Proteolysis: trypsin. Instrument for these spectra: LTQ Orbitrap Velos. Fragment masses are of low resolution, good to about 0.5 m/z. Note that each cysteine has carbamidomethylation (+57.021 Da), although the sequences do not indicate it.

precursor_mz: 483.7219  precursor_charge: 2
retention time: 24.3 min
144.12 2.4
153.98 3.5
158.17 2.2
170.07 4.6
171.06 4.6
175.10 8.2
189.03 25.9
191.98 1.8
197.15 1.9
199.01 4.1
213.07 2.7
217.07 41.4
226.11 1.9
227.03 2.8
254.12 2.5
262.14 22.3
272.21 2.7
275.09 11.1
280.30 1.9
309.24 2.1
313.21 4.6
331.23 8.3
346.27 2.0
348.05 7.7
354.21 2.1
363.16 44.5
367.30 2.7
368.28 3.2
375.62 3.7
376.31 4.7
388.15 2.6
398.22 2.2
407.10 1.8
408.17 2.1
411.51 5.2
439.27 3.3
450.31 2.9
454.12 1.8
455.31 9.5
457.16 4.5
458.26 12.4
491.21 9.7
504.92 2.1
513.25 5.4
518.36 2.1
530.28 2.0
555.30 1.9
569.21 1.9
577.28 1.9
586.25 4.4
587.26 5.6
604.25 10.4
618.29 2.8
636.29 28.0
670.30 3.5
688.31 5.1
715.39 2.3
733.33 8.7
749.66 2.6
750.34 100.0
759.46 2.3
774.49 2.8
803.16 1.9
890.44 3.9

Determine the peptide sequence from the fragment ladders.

The precursor is at m/z 483.7219, its charge is 2+, and its neutral mass is 965.429 Da.

Take water plus a proton (19.018) as the start and read the y series from the C-terminus:
y1 175.10: +156.08 = R
y2 262.14: +87.04 = S
y3 363.16: +101.02 = T
y5 636.29: +273.13 = a gap consistent with C(+57.02) + L/I, or S + W
y6 750.34: +114.05 = N
Gap between the last y ion and the whole peptide (MH+): 216.10 = a gap consistent with D + T, or E + S

From a start of one proton (1.007), the b ions read from the N-terminal end:
b2 217.07: +216.06 = a gap consistent with D + T, or E + S
b3 331.23: +114.16 = N
b4 491.21: +159.98 = C(+57.02)
b5 604.25: +113.04 = L/I
From the last b ion to the whole peptide (MH+ - H2O): 344.18 = an open gap

So far the sequence reads [216.06 Da]NCLTSR, with masses in place of the unread parts. I and L are not distinguished.

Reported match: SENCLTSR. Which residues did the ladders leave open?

216.06: SE, 216.075 by calculation
Total: 965.424 Da calculated, 965.429 Da from the precursor.

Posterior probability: 0.99
Interpreted peaks: 175.10 = y1, 262.14 = y2, 363.16 = y3, 636.29 = y5, 750.34 = y6, 375.62 = y6++, 217.07 = b2, 331.23 = b3, 491.21 = b4, 604.25 = b5, 158.17 = y1-NH3, 458.26 = y4-H2O, 618.29 = y5-H2O, 733.33 = y6-NH3, 199.01 = b2-H2O, 313.21 = b3-H2O, 586.25 = b5-H2O, 587.26 = b5-NH3, 688.31 = b6-NH3, 189.03 = a2